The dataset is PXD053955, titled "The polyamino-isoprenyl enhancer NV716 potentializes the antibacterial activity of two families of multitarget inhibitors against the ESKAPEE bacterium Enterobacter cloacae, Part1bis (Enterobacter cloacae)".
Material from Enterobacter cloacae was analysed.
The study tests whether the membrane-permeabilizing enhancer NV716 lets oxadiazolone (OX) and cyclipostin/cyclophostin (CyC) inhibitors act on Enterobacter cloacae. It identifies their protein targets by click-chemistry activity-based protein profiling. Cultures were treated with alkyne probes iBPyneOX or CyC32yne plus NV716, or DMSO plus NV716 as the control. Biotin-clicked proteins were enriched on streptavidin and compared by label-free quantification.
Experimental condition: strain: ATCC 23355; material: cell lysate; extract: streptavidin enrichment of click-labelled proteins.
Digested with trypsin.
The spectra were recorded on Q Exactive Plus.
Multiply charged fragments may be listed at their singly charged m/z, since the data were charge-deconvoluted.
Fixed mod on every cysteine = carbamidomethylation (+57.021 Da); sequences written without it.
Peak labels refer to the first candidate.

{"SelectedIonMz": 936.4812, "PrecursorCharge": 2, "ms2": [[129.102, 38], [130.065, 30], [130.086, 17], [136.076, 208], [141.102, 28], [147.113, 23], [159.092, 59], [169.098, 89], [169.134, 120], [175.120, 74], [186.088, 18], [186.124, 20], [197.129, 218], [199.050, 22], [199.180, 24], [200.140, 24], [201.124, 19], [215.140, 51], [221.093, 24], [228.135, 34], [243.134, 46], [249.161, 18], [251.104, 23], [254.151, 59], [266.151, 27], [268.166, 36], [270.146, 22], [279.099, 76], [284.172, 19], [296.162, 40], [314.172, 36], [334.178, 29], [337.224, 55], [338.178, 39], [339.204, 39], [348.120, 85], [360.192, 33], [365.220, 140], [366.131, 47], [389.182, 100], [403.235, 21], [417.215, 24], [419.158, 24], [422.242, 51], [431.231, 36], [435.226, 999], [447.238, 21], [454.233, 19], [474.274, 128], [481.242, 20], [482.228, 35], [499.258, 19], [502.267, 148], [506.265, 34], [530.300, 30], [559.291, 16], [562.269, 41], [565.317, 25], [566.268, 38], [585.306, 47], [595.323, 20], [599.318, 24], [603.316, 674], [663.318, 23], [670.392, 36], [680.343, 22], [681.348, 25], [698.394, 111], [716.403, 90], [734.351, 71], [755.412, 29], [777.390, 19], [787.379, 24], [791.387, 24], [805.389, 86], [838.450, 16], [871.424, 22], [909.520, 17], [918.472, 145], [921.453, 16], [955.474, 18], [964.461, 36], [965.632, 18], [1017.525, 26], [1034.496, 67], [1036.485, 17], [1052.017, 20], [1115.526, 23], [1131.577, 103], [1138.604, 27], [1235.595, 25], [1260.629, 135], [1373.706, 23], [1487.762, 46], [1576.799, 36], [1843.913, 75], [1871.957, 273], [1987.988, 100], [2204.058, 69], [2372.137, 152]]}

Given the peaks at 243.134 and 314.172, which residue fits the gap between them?
Difference 71.038, in line with alanine (A) (residue mass 71.037).

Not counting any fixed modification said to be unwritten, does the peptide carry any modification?
The answer is no.

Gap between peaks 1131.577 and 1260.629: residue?
A residue mass of 129.043, that of glutamate (E), matches the observed gap of 129.052.

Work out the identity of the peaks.
1871.957 = parent | 136.076 = imm(Y) | 918.472 = y_8 | 1260.629 = y_11 | 1131.577 = y_10 | 805.389 = y_7 | 734.351 = y_6 | 215.140 = a_2 | 243.134 = b_2 | 1487.762 = y_13 | 562.269 = y_4 | 296.162 = b_3-H2O | 129.102 = y_1-H2O | 314.172 = b_3 | 482.228 = b_5-NH3 | 1138.604 = b_11 | 1017.525 = y_9 | 787.379 = y_7-H2O | 147.113 = y_1 | 1373.706 = y_12 | 663.318 = y_5 | 447.238 = y_3 | 595.323 = b_6-NH3 | 481.242 = b_5-H2O | 284.172 = y_2 | 499.258 = b_5 | 130.086 = y_1-NH3

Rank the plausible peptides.
1) ELAANLENVLAATDYHK (0.99)

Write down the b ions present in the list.
b2, b3, b5 and b11.